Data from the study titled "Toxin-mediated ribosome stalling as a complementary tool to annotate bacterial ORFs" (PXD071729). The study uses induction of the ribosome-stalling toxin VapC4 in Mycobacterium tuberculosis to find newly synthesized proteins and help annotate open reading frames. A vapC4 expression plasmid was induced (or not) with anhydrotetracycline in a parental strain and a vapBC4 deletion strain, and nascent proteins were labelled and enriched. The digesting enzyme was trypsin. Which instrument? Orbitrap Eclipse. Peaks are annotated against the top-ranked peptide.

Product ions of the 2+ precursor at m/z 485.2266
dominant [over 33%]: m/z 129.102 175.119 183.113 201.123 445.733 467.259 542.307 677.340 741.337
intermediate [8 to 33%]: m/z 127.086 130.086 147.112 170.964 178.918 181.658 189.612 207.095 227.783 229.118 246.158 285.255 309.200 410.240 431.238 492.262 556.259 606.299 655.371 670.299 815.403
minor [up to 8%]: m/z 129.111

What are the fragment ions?
175.119 y1, 201.123 a2, 229.118 b2, 246.158 y2, 556.259 y4, 606.299 y5-CH4SO, 670.299 y5, 677.340 y6-CH4SO, 741.337 y6

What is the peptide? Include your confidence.
* EVANYM[+15.9949]AR - 99%

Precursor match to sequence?
Referenced to the computed m/z of 485.2266, the error is +0.1 ppm.

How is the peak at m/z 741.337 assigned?
Assignment for m/z 741.337: y6, i.e. the last 6 residues (ANYMAR), charge 1+.

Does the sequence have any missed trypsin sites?
None.

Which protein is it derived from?
Glycerol-3-phosphate dehydrogenase 2 (glpD2, P9WN79), residues 541 to 548.